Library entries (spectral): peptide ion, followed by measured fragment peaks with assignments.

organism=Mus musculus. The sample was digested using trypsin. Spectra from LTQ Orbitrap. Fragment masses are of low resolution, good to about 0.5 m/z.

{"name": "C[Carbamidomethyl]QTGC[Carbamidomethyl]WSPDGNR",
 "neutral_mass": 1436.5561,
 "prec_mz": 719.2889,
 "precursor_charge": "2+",
 "data": [[289.3,7],[346.3,12,"y3+"],[390.2,7,"b3+"],[536.8,9],[558.3,72,"y5+"],[588.1,19],[589.7,7],[607.2,13,"b5+"],[638.3,7],[643.7,13],[645.3,62,"y6+"],[646.4,10,"y6+ 13C"],[647.3,9],[652.1,12],[653.0,13],[664.7,12],[674.0,10],[680.1,13],[697.5,18],[701.5,79],[702.4,21],[710.1,100,"precursor-H2O++"],[710.8,47],[775.2,12,"b6-H2O+"],[776.3,13,"b6-NH3+"],[793.4,7,"b6+"],[794.3,7],[831.4,32,"y7+"],[845.1,9],[862.2,18,"b7-H2O+"],[863.2,17],[880.1,11,"b7+"],[926.6,9],[927.4,7],[991.3,7,"y8+"],[1048.3,22,"y9+"],[1092.5,8,"b9+"],[1131.4,10,"b10-H2O+ or y10-H2O+"],[1149.3,35,"y10+ or b10+"],[1150.4,7]]}
Match probability: 0.99